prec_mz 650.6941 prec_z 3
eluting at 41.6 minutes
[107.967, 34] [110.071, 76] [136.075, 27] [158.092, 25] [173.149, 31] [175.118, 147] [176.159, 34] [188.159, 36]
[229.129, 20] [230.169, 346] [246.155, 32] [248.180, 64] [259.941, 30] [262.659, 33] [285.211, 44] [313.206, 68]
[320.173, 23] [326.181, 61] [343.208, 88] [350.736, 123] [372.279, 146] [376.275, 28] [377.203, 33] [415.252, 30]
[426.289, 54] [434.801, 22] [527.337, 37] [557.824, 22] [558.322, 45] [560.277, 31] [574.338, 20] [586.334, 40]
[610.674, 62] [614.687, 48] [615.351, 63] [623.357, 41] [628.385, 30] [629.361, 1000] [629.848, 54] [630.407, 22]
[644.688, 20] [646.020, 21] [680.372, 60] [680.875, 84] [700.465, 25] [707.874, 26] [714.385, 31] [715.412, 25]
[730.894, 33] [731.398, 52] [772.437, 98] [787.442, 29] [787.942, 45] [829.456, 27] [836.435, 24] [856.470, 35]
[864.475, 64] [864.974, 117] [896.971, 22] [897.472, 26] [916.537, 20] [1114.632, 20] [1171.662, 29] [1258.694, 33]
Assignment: [TMT6plex]-M[Oxidation]ITTSGPTSEK[TMT6plex]PAR
Probability correct: 0.99
Molecular formula: C77[13C]8H146N20[15N]2O27S | Monoisotopic mass: 1949.0658 Da | Share of listed intensity explained: 66% | Stretches of unproven order: P7-T8, S9-E10
Peak assignments: 158.09 -> y1-NH3, 175.12 -> y1, 229.13 -> y2-NH3, 230.17 -> intact tag, 246.16 -> y2, 326.18 -> y3-NH3, 343.21 -> y3, 350.74 -> y4^2, 377.20 -> b1, 426.29 -> b2-CH4SO, 527.34 -> b3-CH4SO, 557.82 -> y8^2, 574.34 -> internal-SEK[TMT6plex], 586.33 -> y9^2, 628.39 -> b4-CH4SO, 629.36 -> precursor-CH4SO^3, 629.85 -> y10^2, 644.69 -> precursor-H2O^3, 680.37 -> y11^2, 680.88 -> y11^2 iso1, 700.47 -> y4, 715.41 -> b5-CH4SO, 730.89 -> y12^2, 731.40 -> y12^2 iso1, 772.44 -> b6-CH4SO, 787.44 -> y13^2, 787.94 -> y13^2 iso1, 836.44 -> b6, 916.54 -> y6, 1114.63 -> y8, 1171.66 -> y9, 1258.69 -> y10

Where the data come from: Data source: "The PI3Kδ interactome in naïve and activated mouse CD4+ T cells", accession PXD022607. The biological source of the sample is Mus musculus. Streptavidin pull-down of p110δ-AviTag or control from lysates; in-gel trypsin digestion; TMT10plex labelling; high-pH reversed-phase fractionation; nLC-MS/MS on Q Exactive Plus with HCD. Recorded for this sample: material: CD4+ T cell blasts; extract: streptavidin affinity purification; mixed: p110δ-AviTag vs control pull-down, unstimulated vs TCR-stimulated. The proteins underwent trypsin digestion. Measured on Q Exactive Plus (HCD).